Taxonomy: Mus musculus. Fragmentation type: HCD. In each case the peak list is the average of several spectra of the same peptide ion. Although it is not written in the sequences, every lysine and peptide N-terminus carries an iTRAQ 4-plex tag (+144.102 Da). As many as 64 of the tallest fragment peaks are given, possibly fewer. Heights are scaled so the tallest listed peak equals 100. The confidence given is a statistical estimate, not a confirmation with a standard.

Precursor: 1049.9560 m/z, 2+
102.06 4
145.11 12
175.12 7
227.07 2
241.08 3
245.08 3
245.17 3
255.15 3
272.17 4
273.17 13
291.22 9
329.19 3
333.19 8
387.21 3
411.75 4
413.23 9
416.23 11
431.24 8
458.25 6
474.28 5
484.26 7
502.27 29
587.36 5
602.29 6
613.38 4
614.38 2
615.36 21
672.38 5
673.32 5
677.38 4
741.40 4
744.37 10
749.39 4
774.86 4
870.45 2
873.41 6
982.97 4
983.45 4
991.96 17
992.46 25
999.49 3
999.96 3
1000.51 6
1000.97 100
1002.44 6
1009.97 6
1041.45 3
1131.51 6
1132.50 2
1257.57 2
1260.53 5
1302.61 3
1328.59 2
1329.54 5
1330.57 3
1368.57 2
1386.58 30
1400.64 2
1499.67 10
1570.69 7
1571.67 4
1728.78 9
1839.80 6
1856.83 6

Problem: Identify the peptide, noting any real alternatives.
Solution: {"QGTAIGS[+79.9663]EEEEAAGESGPR": "confident, 99%"}

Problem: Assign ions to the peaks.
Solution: immonium E = 102.06; cleaved tag = 145.11; y1 = 175.12; a1 = 245.17; y2-NH3 = 255.15; y2 = 272.17; b1 = 273.17; y3 = 329.19; b3-H2O = 413.23; y4 = 416.23; b3 = 431.24; a4 = 474.28; b4-H2O = 484.26; b4 = 502.27; a5 = 587.36; y6 = 602.29; b5 = 615.36; b6 = 672.38; y7 = 673.32; b7-H3PO4 = 741.40; y8 = 744.37; b8-H3PO4 = 870.45; y9 = 873.41; b9-H3PO4 = 999.49; parent-H3PO4++ = 1000.97; b11-H3PO4 = 1257.57; y12 = 1260.53; y13-H3PO4 = 1329.54; y13-H3PO4 13C = 1330.57; y14-H3PO4 = 1386.58; y15-H3PO4 = 1499.67; y16-H3PO4 = 1570.69; y16-H3PO4 13C = 1571.67; y18-H3PO4 = 1728.78